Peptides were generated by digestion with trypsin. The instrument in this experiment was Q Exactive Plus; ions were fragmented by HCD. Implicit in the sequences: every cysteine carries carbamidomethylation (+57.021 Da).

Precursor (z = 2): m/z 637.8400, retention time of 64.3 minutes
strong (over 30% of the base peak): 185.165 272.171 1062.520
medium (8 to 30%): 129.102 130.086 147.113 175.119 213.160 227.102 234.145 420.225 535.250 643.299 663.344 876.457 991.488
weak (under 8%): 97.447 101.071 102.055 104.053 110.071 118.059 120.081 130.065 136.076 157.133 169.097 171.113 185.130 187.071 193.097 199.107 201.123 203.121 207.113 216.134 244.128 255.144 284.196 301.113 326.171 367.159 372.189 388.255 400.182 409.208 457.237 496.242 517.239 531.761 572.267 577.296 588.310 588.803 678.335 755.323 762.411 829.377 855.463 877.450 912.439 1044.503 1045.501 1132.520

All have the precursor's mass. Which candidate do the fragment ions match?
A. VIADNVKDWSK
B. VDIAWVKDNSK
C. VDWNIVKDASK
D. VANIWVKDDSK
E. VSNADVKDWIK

Answer: A (VIADNVKDWSK). Tally of matched b and y ions: 15 for A, 4 for B, 4 for C, 5 for D and 3 for E.

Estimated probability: 0.99
Identified fragments: 185.165 a2, 1062.520 y9, 213.160 b2, 129.102 y1-H2O, 147.113 y1, 663.344 y5, 535.250 y4, 991.488 y8, 876.457 y7, 420.225 y3, 234.145 y2, 130.086 y1-NH3, 531.761 y9++, 400.182 int ADNV, 301.113 int ADN, 762.411 y6, 588.310 y10++, 1045.501 y9-NH3, 496.242 y8++, 1044.503 y9-H2O, 157.133 int IA-CO, 457.237 int DNVK, 185.130 int IA, 855.463 b8, 244.128 int KD, 216.134 y2-H2O, 517.239 y4-H2O, 284.196 b3, 187.071 int AD